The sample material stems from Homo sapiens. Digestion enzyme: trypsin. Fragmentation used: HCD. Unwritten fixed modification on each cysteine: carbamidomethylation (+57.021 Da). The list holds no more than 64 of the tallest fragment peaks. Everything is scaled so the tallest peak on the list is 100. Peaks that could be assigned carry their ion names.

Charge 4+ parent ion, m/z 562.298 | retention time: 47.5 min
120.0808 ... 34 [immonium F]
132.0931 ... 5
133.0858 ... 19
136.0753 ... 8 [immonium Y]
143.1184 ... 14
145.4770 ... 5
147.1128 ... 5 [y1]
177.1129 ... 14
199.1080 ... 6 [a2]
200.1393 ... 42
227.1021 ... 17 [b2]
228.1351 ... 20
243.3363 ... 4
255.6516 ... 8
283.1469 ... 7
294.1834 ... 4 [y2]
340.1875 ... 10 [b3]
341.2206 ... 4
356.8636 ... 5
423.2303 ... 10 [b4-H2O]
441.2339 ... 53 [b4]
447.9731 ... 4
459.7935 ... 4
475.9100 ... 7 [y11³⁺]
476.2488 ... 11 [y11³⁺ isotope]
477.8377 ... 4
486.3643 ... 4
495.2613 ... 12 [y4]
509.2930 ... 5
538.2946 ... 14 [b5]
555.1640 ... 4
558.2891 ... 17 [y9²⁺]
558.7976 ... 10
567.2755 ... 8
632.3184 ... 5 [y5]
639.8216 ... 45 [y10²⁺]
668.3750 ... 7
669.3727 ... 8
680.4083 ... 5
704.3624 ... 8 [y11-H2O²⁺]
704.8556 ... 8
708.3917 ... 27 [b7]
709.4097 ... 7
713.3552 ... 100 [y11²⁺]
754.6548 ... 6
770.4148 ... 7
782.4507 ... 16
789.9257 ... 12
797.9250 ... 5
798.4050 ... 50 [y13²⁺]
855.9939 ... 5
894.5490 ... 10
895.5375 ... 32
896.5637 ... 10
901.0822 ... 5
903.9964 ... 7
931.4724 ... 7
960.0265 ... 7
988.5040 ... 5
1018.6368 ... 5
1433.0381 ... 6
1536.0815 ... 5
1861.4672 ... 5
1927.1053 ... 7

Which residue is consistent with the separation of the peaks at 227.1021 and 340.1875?
Spacing 113.0854 -> leucine or isoleucine (L/I), residue mass 113.0841.

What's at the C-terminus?
It is lysine (K).

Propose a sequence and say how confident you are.
PELTPLGIFYNNRVHSNFK
Probability: 0.99